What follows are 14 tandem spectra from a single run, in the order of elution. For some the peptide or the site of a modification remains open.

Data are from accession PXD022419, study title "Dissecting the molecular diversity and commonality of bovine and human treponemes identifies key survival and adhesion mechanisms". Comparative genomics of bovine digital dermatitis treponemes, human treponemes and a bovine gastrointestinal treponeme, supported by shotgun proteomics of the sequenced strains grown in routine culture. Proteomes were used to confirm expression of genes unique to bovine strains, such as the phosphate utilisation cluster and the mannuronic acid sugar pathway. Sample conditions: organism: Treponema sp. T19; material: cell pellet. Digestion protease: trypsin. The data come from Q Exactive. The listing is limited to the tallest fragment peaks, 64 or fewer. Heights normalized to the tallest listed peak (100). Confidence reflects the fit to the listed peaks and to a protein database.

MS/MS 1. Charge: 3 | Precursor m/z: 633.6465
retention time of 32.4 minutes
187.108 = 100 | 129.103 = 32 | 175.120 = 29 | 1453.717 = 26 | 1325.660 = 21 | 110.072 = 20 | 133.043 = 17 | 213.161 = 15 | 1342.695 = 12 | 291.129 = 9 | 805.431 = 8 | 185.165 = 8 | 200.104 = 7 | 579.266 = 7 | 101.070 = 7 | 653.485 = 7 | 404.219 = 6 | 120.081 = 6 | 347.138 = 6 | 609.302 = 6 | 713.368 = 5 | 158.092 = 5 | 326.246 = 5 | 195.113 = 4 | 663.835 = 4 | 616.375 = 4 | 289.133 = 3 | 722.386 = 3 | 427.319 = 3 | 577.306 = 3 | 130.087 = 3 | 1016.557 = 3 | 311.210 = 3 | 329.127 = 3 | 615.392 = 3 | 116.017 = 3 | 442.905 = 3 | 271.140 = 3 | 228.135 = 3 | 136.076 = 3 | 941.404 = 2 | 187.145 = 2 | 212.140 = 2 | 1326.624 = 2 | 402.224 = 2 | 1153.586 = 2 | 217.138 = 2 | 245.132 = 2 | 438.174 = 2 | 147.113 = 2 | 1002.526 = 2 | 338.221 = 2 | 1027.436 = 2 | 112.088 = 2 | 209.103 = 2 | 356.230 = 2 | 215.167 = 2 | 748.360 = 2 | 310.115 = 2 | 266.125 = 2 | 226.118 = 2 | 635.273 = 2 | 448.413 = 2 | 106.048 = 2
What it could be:
1. KVQAAQFTAAHGDQVC[+57.0215]PA | high
Specificity: one end was not made by the enzyme
Fragment assignments: Imm-Q 101.070; Imm-H 110.072; Imm-F 120.081; Imm-C(cam) 133.043; y2 187.108; int QA 200.104; int AH 209.103; int VQ 228.135; int AHG 266.125; int QAA 271.140; int HGD 310.115; y3-H2O 329.127; b3-H2O 338.221; y3 347.138; b3 356.230; int HGDQ 438.174; b11++ 577.306; b10 1016.557; b13 1325.660; b14 1453.717

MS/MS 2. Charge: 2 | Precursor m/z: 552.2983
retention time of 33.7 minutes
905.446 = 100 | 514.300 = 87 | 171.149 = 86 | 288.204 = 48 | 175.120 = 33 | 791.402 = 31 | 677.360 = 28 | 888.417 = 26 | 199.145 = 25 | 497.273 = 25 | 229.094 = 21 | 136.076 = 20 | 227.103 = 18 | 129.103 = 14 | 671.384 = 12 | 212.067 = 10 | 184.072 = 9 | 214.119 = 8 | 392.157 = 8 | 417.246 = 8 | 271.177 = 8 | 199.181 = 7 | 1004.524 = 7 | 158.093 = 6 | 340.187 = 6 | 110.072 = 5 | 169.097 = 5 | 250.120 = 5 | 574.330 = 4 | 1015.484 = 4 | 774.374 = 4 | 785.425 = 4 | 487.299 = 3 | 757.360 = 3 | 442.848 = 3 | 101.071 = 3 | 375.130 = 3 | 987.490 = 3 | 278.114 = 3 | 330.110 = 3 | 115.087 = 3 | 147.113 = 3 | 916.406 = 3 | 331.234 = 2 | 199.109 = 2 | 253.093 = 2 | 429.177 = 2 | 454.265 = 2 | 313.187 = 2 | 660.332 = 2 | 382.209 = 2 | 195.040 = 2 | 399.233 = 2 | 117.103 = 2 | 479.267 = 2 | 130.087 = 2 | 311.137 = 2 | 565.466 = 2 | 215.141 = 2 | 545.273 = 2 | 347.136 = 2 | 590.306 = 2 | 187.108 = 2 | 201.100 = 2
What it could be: unknown

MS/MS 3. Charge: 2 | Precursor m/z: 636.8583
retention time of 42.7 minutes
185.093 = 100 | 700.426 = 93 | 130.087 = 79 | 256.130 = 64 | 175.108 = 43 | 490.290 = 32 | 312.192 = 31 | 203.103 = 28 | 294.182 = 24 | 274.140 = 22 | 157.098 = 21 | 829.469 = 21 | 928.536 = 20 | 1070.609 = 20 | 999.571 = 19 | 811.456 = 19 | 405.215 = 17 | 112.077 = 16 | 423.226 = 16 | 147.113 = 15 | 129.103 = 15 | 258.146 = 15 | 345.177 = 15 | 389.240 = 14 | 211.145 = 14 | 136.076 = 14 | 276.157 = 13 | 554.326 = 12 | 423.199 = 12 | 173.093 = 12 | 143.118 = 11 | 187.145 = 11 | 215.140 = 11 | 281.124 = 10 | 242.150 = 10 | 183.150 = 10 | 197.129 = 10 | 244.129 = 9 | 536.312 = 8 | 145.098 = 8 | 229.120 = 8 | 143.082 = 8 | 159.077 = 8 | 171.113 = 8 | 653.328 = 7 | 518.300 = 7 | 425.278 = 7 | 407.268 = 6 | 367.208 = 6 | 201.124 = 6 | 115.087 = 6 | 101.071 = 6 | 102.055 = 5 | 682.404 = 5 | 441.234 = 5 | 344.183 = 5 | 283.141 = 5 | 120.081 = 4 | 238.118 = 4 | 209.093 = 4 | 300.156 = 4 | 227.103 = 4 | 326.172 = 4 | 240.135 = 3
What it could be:
1. TTAAVEPLTLEK | moderate
Fragment assignments: Imm-E 102.055; int AA-CO 115.087; y1-H2O 129.103; y1-NH3 130.087; int AA 143.082; int AV-CO 143.118; int TA-CO 145.098; y1 147.113; int AV 171.113; int TA 173.093; a2 175.108; int PL-CO 183.150; b2-H2O 185.093; int LT-CO 187.145; int LT-H2O 197.129; int VE-CO 201.124; b2 203.103; int EP-H2O 209.093; int PL 211.145; int LT 215.140; int EP 227.103; int VE 229.120; int AAV 242.150; int TAA 244.129; b3-H2O 256.130; y2-H2O 258.146; b3 274.140; y2 276.157; int PLT-H2O 294.182; int AVE 300.156; int PLT 312.192; int VEP 326.172; int TLE 344.183; b4 345.177; y3 389.240; int PLTL 425.278; int EPLT 441.234; y4 490.290; y6 700.426; y7-H2O 811.456; y7 829.469; y8 928.536; y9 999.571; y10 1070.609

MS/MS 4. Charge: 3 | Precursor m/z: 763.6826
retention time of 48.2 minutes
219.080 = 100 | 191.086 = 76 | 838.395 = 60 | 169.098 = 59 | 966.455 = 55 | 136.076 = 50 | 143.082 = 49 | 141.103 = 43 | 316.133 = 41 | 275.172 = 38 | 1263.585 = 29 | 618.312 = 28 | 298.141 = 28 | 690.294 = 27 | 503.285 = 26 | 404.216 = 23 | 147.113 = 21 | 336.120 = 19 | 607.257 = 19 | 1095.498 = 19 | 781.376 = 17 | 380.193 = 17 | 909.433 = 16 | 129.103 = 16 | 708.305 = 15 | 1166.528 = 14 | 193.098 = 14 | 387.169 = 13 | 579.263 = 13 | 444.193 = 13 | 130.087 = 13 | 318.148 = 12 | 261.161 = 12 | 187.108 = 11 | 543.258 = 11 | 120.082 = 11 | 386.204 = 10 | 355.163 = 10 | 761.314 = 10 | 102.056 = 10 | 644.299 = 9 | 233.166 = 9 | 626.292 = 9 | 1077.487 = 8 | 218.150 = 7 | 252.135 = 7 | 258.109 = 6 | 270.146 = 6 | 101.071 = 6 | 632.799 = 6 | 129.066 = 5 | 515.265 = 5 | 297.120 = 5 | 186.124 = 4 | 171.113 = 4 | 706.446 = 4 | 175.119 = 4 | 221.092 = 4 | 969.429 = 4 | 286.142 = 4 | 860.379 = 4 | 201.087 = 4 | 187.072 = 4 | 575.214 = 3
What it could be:
1. NHPDFPETSPDIYTNNNNAK via the M+1 peak | very low
Fragment assignments: Imm-F 120.082; y1-H2O 129.103; y1-NH3 130.087; Imm-Y 136.076; y1 147.113; y2 218.150; b5-H2O++ 297.120; y5-NH3 543.258; b6-H2O 690.294; b6 708.305; y10 1166.528; y11 1263.585

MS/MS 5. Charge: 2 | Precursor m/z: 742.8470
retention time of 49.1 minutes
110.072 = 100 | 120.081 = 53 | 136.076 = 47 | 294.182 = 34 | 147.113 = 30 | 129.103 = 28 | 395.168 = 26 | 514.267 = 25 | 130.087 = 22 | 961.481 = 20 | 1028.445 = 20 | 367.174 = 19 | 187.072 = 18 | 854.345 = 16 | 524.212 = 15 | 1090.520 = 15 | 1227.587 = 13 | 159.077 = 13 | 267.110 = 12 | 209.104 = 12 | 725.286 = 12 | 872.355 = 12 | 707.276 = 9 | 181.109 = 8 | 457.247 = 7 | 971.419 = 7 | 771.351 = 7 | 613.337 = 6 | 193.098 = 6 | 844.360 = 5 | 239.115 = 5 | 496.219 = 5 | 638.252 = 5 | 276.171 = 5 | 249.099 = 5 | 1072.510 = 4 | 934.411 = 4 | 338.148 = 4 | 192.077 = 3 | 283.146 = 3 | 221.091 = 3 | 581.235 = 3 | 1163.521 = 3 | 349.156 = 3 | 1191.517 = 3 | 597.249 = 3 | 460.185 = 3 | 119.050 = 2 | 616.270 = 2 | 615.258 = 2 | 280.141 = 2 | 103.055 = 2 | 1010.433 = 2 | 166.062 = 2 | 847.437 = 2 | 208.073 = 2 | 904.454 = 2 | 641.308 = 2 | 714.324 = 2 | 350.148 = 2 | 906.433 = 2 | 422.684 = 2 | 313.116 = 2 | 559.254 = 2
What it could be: not identified

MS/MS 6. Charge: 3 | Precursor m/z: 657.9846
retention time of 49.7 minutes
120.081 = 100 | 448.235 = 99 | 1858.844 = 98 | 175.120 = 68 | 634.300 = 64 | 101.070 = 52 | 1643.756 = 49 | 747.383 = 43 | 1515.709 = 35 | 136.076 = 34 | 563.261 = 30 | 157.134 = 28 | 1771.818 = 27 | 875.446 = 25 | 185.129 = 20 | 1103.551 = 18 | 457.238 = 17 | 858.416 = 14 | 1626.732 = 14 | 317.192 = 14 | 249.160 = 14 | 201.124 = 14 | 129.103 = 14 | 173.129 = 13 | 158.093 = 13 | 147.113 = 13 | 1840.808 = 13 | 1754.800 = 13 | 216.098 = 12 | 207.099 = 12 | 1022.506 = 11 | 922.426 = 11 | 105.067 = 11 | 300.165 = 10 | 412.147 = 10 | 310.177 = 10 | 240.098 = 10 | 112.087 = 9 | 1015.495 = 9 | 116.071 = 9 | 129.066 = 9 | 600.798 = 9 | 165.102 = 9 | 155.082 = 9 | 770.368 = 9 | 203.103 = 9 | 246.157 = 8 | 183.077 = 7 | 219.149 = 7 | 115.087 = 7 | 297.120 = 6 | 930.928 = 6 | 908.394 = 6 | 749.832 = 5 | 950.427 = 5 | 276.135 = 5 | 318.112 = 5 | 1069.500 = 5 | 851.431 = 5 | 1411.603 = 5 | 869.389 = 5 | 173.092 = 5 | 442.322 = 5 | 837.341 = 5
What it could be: not identified

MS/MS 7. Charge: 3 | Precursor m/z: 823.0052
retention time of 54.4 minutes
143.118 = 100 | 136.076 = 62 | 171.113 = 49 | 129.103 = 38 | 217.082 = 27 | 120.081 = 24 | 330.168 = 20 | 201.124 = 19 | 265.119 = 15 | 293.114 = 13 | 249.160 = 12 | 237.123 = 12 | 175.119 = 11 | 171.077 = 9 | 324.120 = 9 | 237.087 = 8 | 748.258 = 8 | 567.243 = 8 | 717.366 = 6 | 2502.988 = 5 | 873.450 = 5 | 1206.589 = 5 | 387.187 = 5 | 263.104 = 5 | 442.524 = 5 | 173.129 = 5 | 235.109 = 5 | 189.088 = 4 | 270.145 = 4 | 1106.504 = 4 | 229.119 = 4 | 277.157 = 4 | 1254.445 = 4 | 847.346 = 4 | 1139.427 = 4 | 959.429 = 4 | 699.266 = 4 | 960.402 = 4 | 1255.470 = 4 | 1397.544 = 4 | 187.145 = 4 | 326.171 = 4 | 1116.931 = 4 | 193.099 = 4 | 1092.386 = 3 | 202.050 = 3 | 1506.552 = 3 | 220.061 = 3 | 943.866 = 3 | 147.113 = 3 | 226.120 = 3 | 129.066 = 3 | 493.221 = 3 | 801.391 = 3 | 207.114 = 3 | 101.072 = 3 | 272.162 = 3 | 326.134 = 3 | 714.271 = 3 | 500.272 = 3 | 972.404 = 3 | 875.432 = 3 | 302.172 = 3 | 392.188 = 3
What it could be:
1. AVTDLYEVDMRDDDDM[+15.9949]KDSW[+31.9898] | very low
2. AVTDLYEVDM[+15.9949]RDDDDMKDSW[+31.9898] | very low
Fragment assignments, assuming the first: Imm-Y 136.076; a2 143.118; b2 171.113; int VT-CO 173.129; int TD-CO 189.088; int VT 201.124; int TD 217.082; int DL 229.119; y1 237.087; int LY-CO 249.160; int YE-CO 265.119; b3 272.162; int LY 277.157; int YE 293.114; y2 324.120; int TDL 330.168; b4 387.187; b5 500.272; y4 567.243; y5 714.271

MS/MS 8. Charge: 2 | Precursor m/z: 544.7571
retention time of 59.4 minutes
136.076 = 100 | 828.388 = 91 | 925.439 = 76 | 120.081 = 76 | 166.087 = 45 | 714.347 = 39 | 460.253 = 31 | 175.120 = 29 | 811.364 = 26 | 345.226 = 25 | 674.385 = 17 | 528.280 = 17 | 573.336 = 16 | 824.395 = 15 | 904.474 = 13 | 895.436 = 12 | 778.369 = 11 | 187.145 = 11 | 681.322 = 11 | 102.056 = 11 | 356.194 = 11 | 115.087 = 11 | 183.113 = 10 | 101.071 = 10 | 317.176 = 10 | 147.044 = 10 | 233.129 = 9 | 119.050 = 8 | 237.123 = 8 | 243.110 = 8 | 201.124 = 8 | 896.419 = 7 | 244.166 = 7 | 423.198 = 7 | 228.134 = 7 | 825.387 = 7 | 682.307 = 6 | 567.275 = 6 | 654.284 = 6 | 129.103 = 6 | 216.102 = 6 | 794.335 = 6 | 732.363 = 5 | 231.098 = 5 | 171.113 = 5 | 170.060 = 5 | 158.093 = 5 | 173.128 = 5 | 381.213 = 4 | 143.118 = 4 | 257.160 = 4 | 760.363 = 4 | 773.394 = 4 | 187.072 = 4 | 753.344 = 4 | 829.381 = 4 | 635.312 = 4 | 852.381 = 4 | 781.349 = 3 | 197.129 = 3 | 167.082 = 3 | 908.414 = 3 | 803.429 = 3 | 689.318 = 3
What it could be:
1. YPNGEVVAAF with a sodium ion in place of a proton (+21.982 Da); the site is not settled | high
Fragment assignments: Imm-F 120.081; Imm-Y 136.076; int VA-CO 143.118; y1 166.087; int VA 171.113; a2 233.129; y2 237.123; b2-H2O 243.110; y7 714.347; b7 781.349; y8-NH3 811.364; a8 824.395; y8 828.388; b8 852.381; y9-NH3 908.414; y9 925.439

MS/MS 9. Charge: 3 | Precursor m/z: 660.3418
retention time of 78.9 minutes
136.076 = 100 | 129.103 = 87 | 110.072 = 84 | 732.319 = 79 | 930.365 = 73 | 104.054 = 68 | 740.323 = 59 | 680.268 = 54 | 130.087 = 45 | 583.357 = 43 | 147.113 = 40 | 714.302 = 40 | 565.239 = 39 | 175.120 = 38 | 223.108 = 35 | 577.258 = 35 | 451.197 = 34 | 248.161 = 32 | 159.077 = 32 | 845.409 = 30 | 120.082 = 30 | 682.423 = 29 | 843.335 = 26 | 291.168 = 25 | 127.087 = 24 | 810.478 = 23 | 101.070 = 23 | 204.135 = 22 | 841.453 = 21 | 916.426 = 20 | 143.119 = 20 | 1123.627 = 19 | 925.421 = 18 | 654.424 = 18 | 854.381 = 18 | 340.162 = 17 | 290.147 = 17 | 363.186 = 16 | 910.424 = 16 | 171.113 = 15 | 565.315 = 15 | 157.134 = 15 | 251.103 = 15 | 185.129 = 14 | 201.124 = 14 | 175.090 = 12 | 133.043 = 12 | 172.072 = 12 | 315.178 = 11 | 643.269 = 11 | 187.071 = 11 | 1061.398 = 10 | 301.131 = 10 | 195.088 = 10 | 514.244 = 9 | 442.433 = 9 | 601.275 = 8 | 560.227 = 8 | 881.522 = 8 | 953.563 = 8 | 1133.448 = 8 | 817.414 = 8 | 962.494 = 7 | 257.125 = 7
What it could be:
1. RADIIGSQVIAC[+57.0215]EGVYAR via the M+1 peak | very low
2. RADIIGSQ[+0.9840]VIAC[+57.0215]EGVYAR | very low
Fragment assignments, assuming the first: Imm-Q 101.070; Imm-C(cam) 133.043; Imm-Y 136.076; y1 175.120; a3 315.178; y5 565.315; b8 841.453; y7 854.381; y8 925.421

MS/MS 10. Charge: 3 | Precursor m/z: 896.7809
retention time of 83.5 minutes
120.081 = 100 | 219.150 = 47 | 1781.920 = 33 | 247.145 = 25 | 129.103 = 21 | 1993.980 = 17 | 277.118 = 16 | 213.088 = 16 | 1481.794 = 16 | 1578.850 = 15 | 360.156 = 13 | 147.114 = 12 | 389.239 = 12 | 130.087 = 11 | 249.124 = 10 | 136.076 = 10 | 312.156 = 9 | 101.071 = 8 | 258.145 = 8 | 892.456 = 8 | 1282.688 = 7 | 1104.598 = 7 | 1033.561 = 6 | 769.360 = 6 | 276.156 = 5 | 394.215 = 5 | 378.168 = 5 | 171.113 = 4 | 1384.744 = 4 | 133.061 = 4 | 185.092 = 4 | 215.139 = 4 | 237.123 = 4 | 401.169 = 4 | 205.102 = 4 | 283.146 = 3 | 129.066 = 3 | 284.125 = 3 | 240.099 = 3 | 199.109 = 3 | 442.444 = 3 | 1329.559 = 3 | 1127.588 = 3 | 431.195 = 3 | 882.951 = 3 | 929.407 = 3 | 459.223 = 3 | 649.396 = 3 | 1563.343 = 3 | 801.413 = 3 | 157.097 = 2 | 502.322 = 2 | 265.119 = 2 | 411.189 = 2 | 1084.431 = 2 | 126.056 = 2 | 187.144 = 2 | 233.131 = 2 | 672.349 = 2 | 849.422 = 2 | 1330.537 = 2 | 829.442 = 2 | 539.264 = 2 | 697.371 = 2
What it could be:
1. FVFETAPDPTSDVGVAGAQQFILEK, carrying a sodium ion in place of a proton (+21.982 Da) at an undetermined site | high
Fragment assignments: Imm-Q 101.071; Imm-F 120.081; int AG 129.066; y1-H2O 129.103; y1-NH3 130.087; y1 147.114; int VG 157.097; int VA 171.113; int PD-CO 185.092; int PT 199.109; int PD 213.088; a2 219.150; b2 247.145; int FE-CO 249.124; y2-H2O 258.145; y2 276.156; int FE 277.118; int APD 284.125; int FET-H2O 360.156; int FET 378.168; y3 389.239; b3 394.215; int DPTS 401.169; int PDPT 411.189; y4 502.322; y5 649.396; y17-NH3++ 882.951; y9 1033.561; y10 1104.598; b12 1329.559; y17 1781.920; y19 1993.980

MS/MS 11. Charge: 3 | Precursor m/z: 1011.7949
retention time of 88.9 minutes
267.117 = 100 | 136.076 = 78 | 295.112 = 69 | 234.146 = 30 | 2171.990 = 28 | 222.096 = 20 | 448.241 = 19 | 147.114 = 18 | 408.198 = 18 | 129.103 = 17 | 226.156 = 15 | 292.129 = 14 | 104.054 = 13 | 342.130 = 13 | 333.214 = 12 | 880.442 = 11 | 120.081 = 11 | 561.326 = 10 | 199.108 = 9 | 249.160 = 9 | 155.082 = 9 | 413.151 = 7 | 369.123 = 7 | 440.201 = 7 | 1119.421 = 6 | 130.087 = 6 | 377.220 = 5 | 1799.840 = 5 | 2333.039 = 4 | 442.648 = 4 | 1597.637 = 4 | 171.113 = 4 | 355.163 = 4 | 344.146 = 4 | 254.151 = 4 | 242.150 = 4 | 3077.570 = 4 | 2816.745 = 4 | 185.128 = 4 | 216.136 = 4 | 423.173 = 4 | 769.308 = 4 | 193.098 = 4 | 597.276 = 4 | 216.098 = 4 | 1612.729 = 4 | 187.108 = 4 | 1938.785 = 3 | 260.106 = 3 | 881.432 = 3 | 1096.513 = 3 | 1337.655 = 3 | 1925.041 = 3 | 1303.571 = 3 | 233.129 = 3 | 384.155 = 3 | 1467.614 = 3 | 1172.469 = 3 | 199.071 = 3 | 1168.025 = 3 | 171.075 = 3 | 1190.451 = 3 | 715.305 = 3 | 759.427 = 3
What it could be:
1. MYLAGYYPTSSPEDVLENTGFDLDVSK plus a sodium ion in place of a proton (+21.982 Da), site not determined | high
Fragment assignments: Imm-M 104.054; Imm-F 120.081; y1-H2O 129.103; y1-NH3 130.087; Imm-Y 136.076; y1 147.114; int PT-CO 171.113; int LA 185.128; int VS 187.108; int PT 199.108; int NT 216.098; y2-H2O 216.136; y2 234.146; int LAG 242.150; a2 267.117; int AGY 292.129; b2 295.112; y3 333.214; int DLD 344.146; int GYY 384.155; b3 408.198; y4 448.241; y5 561.326; y8 880.442; y21++ 1168.025; y12 1337.655; b14 1597.637; y16 1799.840; y20 2171.990

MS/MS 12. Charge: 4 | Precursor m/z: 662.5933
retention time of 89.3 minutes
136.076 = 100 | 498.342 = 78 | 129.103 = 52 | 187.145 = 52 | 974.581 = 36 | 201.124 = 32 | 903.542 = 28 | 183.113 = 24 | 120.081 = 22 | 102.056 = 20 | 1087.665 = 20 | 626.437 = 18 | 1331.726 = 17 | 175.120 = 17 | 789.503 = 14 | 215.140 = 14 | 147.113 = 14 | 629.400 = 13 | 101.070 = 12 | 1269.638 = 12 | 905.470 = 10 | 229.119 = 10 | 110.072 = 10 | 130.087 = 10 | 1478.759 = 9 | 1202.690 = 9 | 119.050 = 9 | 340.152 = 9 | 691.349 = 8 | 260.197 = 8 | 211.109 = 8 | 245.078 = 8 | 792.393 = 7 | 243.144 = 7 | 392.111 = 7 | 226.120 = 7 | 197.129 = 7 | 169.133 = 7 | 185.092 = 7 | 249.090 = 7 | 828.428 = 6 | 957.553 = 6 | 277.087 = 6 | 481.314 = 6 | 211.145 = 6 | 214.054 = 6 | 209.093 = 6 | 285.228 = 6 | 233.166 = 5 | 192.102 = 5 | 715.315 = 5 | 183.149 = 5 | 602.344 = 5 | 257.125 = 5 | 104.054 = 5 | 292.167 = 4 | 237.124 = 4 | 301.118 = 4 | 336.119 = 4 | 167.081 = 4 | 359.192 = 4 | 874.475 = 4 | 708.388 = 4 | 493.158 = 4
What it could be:
1. DGVSVAREVELEDPFENMGAQLLK via the M+1 peak | moderate
2. TVISGASTSADPGEASAEKMQIAANIK | very low
Fragment assignments, assuming the first: Imm-Q 101.070; Imm-E 102.056; Imm-M 104.054; Imm-F 120.081; y1-H2O 129.103; y1-NH3 130.087; y1 147.113; y3++ 187.145; y2 260.197; y6 629.400; y21+++ 792.393; y8 874.475

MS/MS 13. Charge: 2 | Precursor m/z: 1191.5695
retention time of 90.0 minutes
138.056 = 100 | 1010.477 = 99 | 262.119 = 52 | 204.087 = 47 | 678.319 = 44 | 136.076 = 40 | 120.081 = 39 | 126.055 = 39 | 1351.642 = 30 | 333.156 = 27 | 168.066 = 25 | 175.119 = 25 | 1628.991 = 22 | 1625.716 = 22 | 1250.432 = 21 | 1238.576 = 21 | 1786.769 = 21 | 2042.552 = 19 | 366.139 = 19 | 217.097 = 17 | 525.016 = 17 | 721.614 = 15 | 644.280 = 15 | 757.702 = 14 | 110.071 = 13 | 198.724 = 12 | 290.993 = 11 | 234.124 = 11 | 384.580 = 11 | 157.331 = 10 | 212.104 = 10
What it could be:
1. FNAYNFSSVLIDGQFPNYER via the M+1 peak | high
Fragment assignments: Imm-F 120.081; Imm-Y 136.076; y1 175.119; int PN 212.104; a2 234.124; b2 262.119; b3 333.156; y5 678.319; y8 1010.477; y10 1238.576; y11 1351.642

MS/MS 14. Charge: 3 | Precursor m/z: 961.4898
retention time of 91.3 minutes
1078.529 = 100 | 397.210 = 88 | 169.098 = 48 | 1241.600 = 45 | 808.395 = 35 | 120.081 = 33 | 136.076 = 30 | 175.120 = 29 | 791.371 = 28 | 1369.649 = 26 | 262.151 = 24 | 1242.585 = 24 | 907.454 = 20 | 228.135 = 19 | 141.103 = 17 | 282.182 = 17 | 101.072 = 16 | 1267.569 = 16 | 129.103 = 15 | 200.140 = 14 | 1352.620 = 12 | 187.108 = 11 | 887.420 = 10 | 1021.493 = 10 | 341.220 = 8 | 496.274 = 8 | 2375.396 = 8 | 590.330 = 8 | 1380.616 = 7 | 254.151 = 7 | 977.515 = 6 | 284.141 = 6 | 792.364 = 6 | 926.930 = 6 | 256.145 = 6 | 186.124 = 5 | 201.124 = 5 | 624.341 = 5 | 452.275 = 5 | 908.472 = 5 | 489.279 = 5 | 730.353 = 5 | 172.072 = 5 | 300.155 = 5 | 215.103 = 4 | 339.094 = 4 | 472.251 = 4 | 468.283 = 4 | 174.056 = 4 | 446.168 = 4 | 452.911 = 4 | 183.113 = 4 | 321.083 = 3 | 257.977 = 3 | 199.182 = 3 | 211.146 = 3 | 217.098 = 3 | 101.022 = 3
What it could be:
1. FDNGSLLGTIPALDVQYGNVW[+31.9898]TNISR | low
Fragment assignments: Imm-Q 101.072; Imm-F 120.081; Imm-Y 136.076; int PA-CO 141.103; int PA 169.098; int NG 172.072; y1 175.120; int SL-H2O 183.113; int DV-CO 187.108; int VQ-CO 200.140; int SL 201.124; int IP 211.146; int DV 215.103; int VQ 228.135; y2 262.151; int IPA 282.182; int ALD 300.155; int PALD 397.210; y4-NH3 472.251; y4 489.279; int PALDV 496.274; y5 590.330; b7-NH3 730.353; y6-NH3 791.371; y13++ 792.364; y6 808.395; b9-H2O 887.420; y7 907.454; y8 1021.493; y9 1078.529; y10 1241.600; y11-NH3 1352.620; y11 1369.649